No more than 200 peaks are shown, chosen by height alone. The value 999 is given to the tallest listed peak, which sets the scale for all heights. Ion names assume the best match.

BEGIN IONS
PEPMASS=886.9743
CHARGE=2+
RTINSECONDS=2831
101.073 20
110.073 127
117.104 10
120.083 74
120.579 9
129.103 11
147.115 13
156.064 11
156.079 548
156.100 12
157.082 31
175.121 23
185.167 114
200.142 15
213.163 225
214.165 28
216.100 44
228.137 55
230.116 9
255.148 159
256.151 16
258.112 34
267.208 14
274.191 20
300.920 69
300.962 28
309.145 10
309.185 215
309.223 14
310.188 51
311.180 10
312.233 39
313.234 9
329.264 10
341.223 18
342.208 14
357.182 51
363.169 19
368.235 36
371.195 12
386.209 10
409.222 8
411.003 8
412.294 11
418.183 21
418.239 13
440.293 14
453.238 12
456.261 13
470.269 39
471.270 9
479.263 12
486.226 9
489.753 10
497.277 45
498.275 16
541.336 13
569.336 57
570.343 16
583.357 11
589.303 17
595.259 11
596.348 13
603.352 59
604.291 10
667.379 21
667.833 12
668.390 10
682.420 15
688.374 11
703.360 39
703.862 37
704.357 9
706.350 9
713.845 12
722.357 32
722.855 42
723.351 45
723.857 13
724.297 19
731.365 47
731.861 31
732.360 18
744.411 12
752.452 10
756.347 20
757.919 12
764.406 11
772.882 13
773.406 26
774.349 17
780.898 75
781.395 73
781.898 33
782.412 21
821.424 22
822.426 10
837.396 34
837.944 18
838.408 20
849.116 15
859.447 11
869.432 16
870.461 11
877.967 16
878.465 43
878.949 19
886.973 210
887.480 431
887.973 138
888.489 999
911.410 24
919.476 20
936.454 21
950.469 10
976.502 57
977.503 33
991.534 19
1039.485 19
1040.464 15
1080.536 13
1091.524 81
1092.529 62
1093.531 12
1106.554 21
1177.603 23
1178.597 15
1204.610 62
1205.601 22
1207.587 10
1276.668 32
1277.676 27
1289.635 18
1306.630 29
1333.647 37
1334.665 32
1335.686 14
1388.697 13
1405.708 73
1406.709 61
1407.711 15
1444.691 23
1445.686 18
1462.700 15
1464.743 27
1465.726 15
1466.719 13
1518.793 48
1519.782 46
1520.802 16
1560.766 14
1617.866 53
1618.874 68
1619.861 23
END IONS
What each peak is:
156.08 → y1+ +H
255.15 → y2+ +V
368.24 → y3+ +I
497.28 → y4+ +E
596.35 → y5+ +V
667.38 → y6+ +A
782.41 → y7+ +D
919.48 → y8+ +H
976.50 → y9+ +G
1091.52 → y10+ +D
1204.61 → y11+ +I
1333.65 → y12+ +E
731.37 → y13++ +Q
1560.77 → y14+ +V
780.90 → y14++
213.16 → b2+ +VL
312.23 → b3+ +V
440.29 → b4+ +Q
569.34 → b5+ +E
682.42 → b6+ +I
991.53 → b9+ +DGH
1106.55 → b10+ +D
1177.60 → b11+ +A
589.30 → b11++
1276.67 → b12+ +V
1405.71 → b13+ +E
703.36 → b13++
1518.79 → b14+ +I
1617.87 → b15+ +V
479.26 → y4-H2O+
764.41 → y7-H2O+
1444.69 → y13-NH3+
722.36 → y13-H2O++
722.86 → y13-NH3++
1388.70 → b13-NH3+
185.17 → a2+
412.29 → a4+
877.97 → precursor-H2O++
878.47 → precursor-NH3++
886.97 → precursor++
200.14 → internal VQ-CO
228.14 → internal VQ
230.12 → internal QE-CO
258.11 → internal QE
341.22 → internal LVQ
342.21 → internal VEI
357.18 → internal VQE
371.20 → internal QEI
470.27 → internal LVQE
486.23 → internal QEID
101.07 → Imm-Q
110.07 → Imm-H
157.08 → y1+ iso1
214.17 → b2+ iso1
256.15 → y2+ iso1
313.23 → b3+ iso1
471.27 → internal LVQE iso1
570.34 → b5+ iso1
703.86 → b13++ iso1
704.36 → b13++ iso2
723.35 → y13-NH3++ iso1
723.86 → y13-NH3++ iso2
731.86 → y13++ iso1
732.36 → y13++ iso2
781.40 → y14++ iso1
781.90 → y14++ iso2
887.48 → precursor++ iso1
977.50 → y9+ iso1
1092.53 → y10+ iso1
1093.53 → y10+ iso2
1178.60 → b11+ iso1
1277.68 → b12+ iso1
1406.71 → b13+ iso1
1407.71 → b13+ iso2
1445.69 → y13-NH3+ iso1
1618.87 → b15+ iso1
Peptide matches:
1. VLVQEIDGHDAVEIVH (almost certain, 99%)
Chemical formula: C78H125N21O26
Mass error: +13.3 ppm
Matched intensity: 59%
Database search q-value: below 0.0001
Stretches of unproven order: V1-L2

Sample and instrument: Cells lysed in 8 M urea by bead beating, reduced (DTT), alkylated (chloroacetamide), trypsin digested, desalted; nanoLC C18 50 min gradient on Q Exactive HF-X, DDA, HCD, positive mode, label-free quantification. Sample conditions: material: bacterial cells; medium: meat simulation medium; time: exponential growth phase. The protease here was trypsin. Fragmentation by HCD; spectra measured on Q Exactive HF-X.